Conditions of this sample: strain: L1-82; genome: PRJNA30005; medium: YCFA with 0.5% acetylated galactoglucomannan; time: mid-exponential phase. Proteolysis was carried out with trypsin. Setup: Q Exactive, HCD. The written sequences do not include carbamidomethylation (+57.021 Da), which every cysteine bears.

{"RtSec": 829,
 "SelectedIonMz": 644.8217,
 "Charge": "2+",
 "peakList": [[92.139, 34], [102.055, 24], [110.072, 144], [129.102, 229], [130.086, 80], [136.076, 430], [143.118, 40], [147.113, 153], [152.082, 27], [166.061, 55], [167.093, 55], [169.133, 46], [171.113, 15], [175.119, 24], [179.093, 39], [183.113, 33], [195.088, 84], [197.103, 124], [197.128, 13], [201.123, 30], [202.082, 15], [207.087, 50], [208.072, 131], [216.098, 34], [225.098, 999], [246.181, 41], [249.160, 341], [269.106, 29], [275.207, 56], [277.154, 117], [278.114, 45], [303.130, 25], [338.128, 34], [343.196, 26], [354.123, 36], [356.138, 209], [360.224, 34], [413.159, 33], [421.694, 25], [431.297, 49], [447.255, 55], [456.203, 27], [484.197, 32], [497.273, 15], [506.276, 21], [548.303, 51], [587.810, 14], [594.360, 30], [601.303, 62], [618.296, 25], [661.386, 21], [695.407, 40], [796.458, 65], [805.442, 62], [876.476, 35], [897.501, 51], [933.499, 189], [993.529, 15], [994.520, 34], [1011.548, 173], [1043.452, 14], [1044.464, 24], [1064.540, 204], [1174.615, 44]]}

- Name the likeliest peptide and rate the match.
  SHMGAGSITSNVK
Confidence: 0.99

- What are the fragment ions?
  110.072 immonium H, 129.102 y(1)-H2O, 130.086 y(1)-NH3, 147.113 y(1), 183.113 int. SI-H2O, 197.103 a(2), 201.123 int. SI, 202.082 int. SN, 207.087 b(2)-H2O, 216.098 int. AGS, 225.098 b(2), 246.181 y(2), 269.106 int. HM, 303.130 int. TSN, 338.128 b(3)-H2O, 343.196 y(3)-NH3, 356.138 b(3), 360.224 y(3), 413.159 b(4), 421.694 b(9)++, 447.255 y(4), 456.203 b(10)-H2O++, 484.197 b(5), 548.303 y(5), 601.303 y(12)++, 661.386 y(6), 805.442 y(8), 876.476 y(9), 933.499 y(10), 1043.452 b(11), 1064.540 y(11)
Probable second peptide in the scan: IYNTTTYGVKK/2 at m/z 644.35, with 275.207 y(2), 277.154 b(2), 431.297 y(4), 594.360 y(5), 695.407 y(6), 796.458 y(7), 897.501 y(8), 1011.548 y(9), 1174.615 y(10)